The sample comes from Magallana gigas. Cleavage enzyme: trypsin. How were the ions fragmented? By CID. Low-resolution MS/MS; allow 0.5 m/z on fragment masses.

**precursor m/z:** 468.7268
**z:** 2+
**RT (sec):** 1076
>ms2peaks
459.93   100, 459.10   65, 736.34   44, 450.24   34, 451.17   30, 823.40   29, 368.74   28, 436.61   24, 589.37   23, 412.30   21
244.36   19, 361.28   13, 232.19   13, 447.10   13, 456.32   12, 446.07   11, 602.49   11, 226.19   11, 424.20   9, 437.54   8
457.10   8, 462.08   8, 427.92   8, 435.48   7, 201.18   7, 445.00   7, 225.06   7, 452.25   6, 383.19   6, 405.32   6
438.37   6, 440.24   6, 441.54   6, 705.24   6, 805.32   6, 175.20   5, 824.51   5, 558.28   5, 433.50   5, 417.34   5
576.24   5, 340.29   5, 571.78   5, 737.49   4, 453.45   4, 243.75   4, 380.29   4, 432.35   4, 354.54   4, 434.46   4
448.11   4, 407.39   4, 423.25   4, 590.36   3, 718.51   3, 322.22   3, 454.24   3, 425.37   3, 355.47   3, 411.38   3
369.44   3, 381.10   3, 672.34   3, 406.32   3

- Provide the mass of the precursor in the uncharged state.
  Applying (m/z − 1.00728) × 2 yields 935.439 Da.

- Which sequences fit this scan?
  ISM(+15.99)DLEGR [98%]

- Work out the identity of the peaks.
  459.93 parent-H2O^2+
736.34 y6
823.40 y7
368.74 y6^2+
589.37 y5
412.30 y7^2+
361.28 y3
232.19 y2
456.32 y4-H2O
201.18 b2
805.32 y7-H2O
175.20 y1
824.51 y7 13C
558.28 b5-H2O
576.24 b5
737.49 y6 13C
590.36 y5 13C

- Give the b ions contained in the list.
  b2 and b5.